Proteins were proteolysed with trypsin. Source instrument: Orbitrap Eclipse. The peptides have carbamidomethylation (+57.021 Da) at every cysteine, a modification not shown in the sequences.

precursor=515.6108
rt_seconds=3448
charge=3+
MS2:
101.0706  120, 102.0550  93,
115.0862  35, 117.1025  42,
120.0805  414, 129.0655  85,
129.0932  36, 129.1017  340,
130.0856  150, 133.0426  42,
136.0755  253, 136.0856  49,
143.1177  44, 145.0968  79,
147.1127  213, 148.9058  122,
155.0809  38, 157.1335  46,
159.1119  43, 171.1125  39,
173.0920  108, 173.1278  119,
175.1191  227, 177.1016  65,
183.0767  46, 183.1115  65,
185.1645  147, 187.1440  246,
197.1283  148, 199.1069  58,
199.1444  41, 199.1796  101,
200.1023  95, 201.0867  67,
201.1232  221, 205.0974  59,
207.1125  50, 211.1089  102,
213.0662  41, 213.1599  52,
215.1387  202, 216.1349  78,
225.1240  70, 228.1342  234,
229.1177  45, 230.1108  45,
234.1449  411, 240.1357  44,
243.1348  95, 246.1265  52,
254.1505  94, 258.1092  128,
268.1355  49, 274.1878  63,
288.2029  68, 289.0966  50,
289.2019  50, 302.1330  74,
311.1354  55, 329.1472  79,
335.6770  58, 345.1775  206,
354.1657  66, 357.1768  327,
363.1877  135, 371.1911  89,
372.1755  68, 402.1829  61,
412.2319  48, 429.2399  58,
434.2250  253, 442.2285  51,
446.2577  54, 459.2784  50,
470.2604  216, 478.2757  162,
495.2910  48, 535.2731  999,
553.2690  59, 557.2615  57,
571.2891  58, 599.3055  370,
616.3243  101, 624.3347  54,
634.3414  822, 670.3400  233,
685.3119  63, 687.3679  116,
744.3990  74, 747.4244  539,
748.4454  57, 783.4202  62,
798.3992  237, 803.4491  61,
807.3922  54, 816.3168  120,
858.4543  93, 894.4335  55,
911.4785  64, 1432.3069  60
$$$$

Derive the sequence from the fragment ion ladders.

With m/z 515.6108 and charge 3+, the precursor has a neutral mass of 1543.811 Da.

In the y series, reading runs from the C-terminus and begins at water plus a proton (19.018):
y1 147.1127: +128.0949 = K
y2 234.1449: +87.0322 = S
y3 363.1877: +129.0428 = E
y4 434.2250: +71.0373 = A
y5 535.2731: +101.0481 = T
y6 634.3414: +99.0683 = V
y7 747.4244: +113.0830 = L/I
Remaining mass between the last y ion and MH+: 797.39 = a gap, not read here

b series read N-terminus first; origin at a proton (1.007):
b2 228.1342: +227.1269 = a mass that would fit A + R, or L/I + N, or Q + V
b3 357.1768: +129.0426 = E
b4 470.2604: +113.0836 = L/I
b5 599.3055: +129.0451 = E
b6 670.3400: +71.0345 = A
b7 798.3992: +128.0592 = Q
b8 911.4785: +113.0793 = L/I

Result: [227.1269]ELEAQLVTAESK, incomplete where a mass is shown. L is written for L/I.

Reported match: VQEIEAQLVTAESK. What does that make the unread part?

227.1269 Da is VQ, whose residues add up to 227.127.
Whole peptide: calculated 1543.809 Da, measured 1543.811.

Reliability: 99%
Fragment ions: 101.0706 is imm. Q, 102.0550 is imm. E, 129.1017 is y1-H2O, 130.0856 is y1-NH3, 147.1127 is y1, 173.0920 is y3-H2O(2+), 173.1278 is int VT-CO, 183.0767 is int EA-H2O, 183.1115 is int VT-H2O, 185.1645 is int LV-CO, 200.1023 is int AQ, 201.0867 is int EA, 201.1232 is int VT, 211.1089 is b2-NH3, 213.1599 is int LV, 215.1387 is int EI-CO, 216.1349 is y2-H2O, 225.1240 is int EI-H2O, 228.1342 is b2, 234.1449 is y2, 243.1348 is int EI, 258.1092 is int QE, 302.1330 is int TAE, 311.1354 is int EAQ-H2O, 329.1472 is int EAQ, 345.1775 is y3-H2O, 354.1657 is int EIE-H2O, 357.1768 is b3, 363.1877 is y3, 371.1911 is int QEI, 372.1755 is int EIE, 429.2399 is y8-H2O(2+), 434.2250 is y4, 442.2285 is int IEAQ, 470.2604 is b4, 535.2731 is y5, 599.3055 is b5, 616.3243 is y6-H2O, 634.3414 is y6, 670.3400 is b6, 747.4244 is y7, 798.3992 is b7, 858.4543 is y8-NH3, 911.4785 is b8